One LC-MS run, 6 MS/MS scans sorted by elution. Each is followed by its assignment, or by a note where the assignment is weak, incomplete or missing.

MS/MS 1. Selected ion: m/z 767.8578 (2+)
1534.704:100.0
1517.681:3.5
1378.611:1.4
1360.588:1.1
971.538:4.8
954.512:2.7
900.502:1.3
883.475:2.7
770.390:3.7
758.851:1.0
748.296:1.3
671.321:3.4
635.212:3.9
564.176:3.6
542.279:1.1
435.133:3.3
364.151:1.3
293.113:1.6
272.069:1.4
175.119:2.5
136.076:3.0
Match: C[Pyro-carbamidomethyl]QYEALVENNRR, 0.75
Fragment annotation: precursor at 1534.704 | y_8 at 971.538 | b_5 at 635.212 | y_6-NH3 at 770.390 | b_4 at 564.176 | y_5-NH3 at 671.321 | b_3 at 435.133 | imm. Y at 136.076 | y_8-NH3 at 954.512 | y_7-NH3 at 883.475 | y_1 at 175.119 | b_2 at 272.069 | b_6 at 748.296 | y_7 at 900.502 | int YEA at 364.151 | b_11 at 1360.588 | y_4-NH3 at 542.279 | precursor-H2O^2 at 758.851

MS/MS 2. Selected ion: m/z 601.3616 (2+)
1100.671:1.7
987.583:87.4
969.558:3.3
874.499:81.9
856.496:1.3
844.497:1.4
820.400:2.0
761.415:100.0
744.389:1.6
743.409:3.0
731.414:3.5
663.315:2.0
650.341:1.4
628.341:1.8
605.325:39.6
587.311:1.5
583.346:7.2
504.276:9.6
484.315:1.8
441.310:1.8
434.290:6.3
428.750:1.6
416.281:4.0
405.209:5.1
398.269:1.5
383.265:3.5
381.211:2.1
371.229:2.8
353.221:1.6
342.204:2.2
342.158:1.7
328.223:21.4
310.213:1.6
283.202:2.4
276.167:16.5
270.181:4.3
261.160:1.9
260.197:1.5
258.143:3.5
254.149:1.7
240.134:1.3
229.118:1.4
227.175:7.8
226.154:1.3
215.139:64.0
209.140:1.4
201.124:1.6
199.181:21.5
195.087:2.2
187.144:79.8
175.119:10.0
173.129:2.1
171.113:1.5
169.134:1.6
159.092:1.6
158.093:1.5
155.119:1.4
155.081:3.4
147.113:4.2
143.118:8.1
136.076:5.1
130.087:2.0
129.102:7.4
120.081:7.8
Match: TLLIK[Formyl]TVETR, 0.90
Molecular formula: C53H96N14O17 | Theoretical neutral mass: 1200.7078 Da | Mass error: +0.7 ppm | Protein match: Vimentin (VIM, P08670)
Fragment annotation: y_6 at 761.415 | y_8 at 987.583 | y_7 at 874.499 | a_2 at 187.144 | b_2 at 215.139 | y_5 at 605.325 | int LL-CO at 199.181 | b_3 at 328.223 | y_2 at 276.167 | y_1 at 175.119 | y_4 at 504.276 | int LL at 227.175 | y_3 at 405.209 | int IK[Formyl] at 270.181 | int LIK[Formyl] at 383.265 | int K[Formyl]T at 258.143 | y_6-H2O at 743.409 | int IK[Formyl]T at 371.229 | y_6^2 at 381.211 | int TV-CO at 173.129 | int LIK[Formyl]T at 484.315 | b_4 at 441.310 | y_9 at 1100.671 | int TV at 201.124 | b_3-H2O at 310.213 | y_7-H2O^2 at 428.750 | y_6-NH3 at 744.389 | int IK[Formyl]T-H2O at 353.221 | y_1-NH3 at 158.093 | y_5-H2O at 587.311 | int VE at 229.118 | y_7-H2O at 856.496 | int K[Formyl]T-H2O at 240.134

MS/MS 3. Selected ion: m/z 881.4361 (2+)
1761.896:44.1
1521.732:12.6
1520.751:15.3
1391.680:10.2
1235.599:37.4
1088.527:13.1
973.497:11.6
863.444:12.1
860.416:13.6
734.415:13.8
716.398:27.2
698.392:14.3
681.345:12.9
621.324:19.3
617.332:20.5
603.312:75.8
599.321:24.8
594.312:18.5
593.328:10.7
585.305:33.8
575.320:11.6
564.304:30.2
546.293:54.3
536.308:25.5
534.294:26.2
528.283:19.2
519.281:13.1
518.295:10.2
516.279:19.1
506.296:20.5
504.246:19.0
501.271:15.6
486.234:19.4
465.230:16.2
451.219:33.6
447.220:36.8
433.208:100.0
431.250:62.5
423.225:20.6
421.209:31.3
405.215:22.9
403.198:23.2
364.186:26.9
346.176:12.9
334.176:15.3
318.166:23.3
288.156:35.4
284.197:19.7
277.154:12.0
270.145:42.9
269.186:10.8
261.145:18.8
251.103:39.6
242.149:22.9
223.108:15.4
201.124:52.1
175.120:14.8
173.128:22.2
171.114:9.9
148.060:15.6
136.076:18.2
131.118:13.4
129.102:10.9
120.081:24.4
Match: IQEGVFDINNEAN[Deamidated]GIK, 0.45; else IQEGVFDINN[Deamidated]EANGIK, 0.25; else IQEGVFDIN[Deamidated]NEANGIK, 0.15
Protein match: Ras-related protein Rab-2A (RAB2A, P61019)
Fragment annotation, taking the likeliest candidate: y_11 at 1235.599 | imm. F at 120.081 | b_2 at 242.149 | y_14 at 1520.751 | y_8 at 860.416 | y_10 at 1088.527 | y_9 at 973.497 | y_1-H2O at 129.102 | y_13 at 1391.680

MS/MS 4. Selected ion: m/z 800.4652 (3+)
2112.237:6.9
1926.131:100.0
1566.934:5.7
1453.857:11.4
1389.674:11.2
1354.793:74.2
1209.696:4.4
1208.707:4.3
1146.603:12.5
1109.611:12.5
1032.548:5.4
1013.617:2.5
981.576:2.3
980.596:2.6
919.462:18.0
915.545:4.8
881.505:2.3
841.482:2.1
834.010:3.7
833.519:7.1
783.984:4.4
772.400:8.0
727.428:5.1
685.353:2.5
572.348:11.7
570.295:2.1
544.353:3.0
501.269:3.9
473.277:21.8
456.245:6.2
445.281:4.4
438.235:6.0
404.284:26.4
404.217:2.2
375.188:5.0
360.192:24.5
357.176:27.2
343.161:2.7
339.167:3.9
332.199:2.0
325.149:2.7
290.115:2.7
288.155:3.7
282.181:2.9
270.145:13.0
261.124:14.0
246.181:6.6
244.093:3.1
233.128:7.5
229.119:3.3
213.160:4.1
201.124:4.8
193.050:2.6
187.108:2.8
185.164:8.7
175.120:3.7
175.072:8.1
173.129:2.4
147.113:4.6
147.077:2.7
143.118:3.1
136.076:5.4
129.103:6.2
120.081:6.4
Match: SSLSVPYVIVPLK[Methyl]TGLQEVEVK, 0.20; else SSLSVPYVIVPLKTGLQE[Methyl]VEVK, 0.05; else SSLSVPYVIVPLKTGLQEVE[Methyl]VK, 0.05
Fragment annotation, taking the likeliest candidate: b_18 at 1926.131 | y_12 at 1354.793 | b_4-H2O at 357.176 | int VPY at 360.192 | int PYVI at 473.277 | int PY at 261.124 | b_3-H2O at 270.145 | int PYVIV at 572.348 | y_13 at 1453.857 | int VI-CO at 185.164 | b_2 at 175.072 | int PY-CO at 233.128 | y_15^2 at 833.519 | y_19 at 2112.237 | y_2 at 246.181 | y_1-H2O at 129.103 | b_5-H2O at 456.245 | y_14 at 1566.934 | imm. Y at 136.076 | y_13^2 at 727.428 | b_4 at 375.188 | int SL at 201.124 | y_1 at 147.113 | y_14^2 at 783.984 | int VI at 213.160 | b_3 at 288.155 | int EV at 229.119 | int SV at 187.108 | a_2 at 147.077 | int SL-CO at 173.129

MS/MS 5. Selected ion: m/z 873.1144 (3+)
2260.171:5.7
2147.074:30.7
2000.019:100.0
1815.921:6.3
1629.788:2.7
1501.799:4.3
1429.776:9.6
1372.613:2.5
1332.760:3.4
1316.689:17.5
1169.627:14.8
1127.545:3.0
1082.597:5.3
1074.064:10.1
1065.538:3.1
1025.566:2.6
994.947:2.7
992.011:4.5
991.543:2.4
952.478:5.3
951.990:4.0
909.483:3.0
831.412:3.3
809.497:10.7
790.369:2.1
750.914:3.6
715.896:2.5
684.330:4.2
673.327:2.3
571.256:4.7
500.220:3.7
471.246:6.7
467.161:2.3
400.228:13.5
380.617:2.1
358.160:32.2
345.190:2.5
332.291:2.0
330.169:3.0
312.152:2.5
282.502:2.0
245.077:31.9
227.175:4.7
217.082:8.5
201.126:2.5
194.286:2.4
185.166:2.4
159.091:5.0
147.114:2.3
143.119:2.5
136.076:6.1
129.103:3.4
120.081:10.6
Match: DELLFPSWEALFSGSEGPLK[Methyl]PGAR, 0.85
Molecular formula: C121H181N29O36 | Theoretical neutral mass: 2616.3224 Da | Mass error: -0.4 ppm | Protein match: Collagen alpha-1(XVIII) chain (COL18A1, P39060)
Fragment annotation: y_19 at 2000.019 | b_3 at 358.160 | b_2 at 245.077 | y_20 at 2147.074 | y_13 at 1316.689 | y_12 at 1169.627 | y_4 at 400.228 | y_8 at 809.497 | imm. F at 120.081 | y_20^2 at 1074.064 | y_14 at 1429.776 | a_2 at 217.082 | b_4 at 471.246 | y_17 at 1815.921 | y_21 at 2260.171 | y_11 at 1082.597 | imm. W at 159.091 | int LL at 227.175 | y_19-NH3^2 at 992.011 | int PSWEAL at 684.330 | y_18^2 at 951.990 | y_15^2 at 750.914 | y_20-NH3^2 at 1065.538 | a_3 at 330.169 | y_10 at 1025.566

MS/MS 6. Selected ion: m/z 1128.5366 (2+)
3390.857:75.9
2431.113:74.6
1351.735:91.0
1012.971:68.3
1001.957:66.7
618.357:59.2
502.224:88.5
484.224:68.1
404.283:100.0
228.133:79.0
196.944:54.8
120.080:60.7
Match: no peptide assigned

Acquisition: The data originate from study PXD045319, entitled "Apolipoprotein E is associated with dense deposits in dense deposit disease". Species: Homo sapiens. Sample details: material: laser-microdissected glomeruli (FFPE kidney biopsy). The sample was digested using trypsin.